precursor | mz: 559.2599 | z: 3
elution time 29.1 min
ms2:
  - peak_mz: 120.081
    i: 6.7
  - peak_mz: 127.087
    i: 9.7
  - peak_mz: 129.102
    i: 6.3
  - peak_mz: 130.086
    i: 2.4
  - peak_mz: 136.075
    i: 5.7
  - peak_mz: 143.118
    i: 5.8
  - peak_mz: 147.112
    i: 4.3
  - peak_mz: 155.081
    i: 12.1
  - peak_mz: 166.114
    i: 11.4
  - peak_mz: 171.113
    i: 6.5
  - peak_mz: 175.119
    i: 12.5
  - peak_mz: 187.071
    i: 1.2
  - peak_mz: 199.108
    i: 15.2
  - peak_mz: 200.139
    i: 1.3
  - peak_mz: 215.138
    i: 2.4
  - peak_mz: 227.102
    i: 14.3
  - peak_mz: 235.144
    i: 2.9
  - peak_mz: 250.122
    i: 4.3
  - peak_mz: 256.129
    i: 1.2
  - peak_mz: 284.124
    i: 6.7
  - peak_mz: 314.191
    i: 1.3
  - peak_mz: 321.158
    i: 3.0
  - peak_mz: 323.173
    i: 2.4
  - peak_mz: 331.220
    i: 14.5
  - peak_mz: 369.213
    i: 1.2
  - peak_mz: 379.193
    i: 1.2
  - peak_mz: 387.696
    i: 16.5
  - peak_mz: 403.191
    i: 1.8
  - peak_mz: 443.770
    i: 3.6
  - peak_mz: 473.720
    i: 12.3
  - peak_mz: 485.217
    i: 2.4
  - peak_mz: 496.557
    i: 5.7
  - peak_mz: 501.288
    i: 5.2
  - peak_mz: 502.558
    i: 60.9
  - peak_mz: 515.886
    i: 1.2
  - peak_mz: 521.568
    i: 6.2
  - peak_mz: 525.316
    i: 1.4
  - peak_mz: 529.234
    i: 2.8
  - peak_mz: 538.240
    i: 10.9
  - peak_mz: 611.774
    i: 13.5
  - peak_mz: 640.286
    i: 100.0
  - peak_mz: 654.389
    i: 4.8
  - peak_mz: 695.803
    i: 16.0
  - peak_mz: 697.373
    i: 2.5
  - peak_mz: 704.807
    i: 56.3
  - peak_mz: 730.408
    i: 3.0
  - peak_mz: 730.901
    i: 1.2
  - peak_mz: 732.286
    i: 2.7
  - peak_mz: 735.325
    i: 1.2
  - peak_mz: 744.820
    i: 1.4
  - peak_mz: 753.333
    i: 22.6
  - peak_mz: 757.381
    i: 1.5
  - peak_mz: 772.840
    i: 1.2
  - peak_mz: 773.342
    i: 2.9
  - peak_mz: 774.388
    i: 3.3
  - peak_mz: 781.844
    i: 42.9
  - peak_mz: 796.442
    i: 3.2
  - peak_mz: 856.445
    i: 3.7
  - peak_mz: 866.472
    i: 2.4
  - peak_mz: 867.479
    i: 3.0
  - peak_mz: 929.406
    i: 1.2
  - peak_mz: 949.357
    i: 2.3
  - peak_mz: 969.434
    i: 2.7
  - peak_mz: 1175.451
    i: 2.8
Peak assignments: 175.119: y1, 331.220: y2, 166.114: y2++, 323.173: y5++, 774.388: y6, 387.696: y6++, 473.720: y8++, 538.240: y9++, 611.774: y10++, 640.286: y11++, 704.807: y12++, 753.333: y13++, 502.558: y13+++, 781.844: y14++, 521.568: y14+++, 171.113: b2, 314.191: y2-NH3, 929.406: y8-NH3, 529.234: y9-H2O++, 695.803: y12-H2O++, 744.820: y13-NH3++, 772.840: y14-H2O++, 379.193: b4-H2O, 143.118: a2, 127.087: internal GP-CO, 155.081: internal GP, 187.071: internal EG, 199.108: internal PE-CO, 227.102: internal PE, 284.124: internal GPE, 120.081: Imm-F
Peptide: LGPEGFEGDEQADRR, probability 0.99
Modifications: none | Calculated monoisotopic mass: 1674.7598 Da | Error: -1.1 ppm | Intensity explained: 84% | Bond coverage: 11 of 14 | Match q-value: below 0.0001 | From protein: MOSC domain containing protein (Pden_1436, A1B1Z3) | Protein's organism: Paracoccus denitrificans | Measured neutral mass: 1674.758 Da | Stretches of unproven order: G8-D9, Q11-D13

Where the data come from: Organism of origin: Paracoccus denitrificans SD1. Experimental condition: material: cells. Digestion: trypsin. Fragmentation: HCD; instrument: Orbitrap Exploris 480.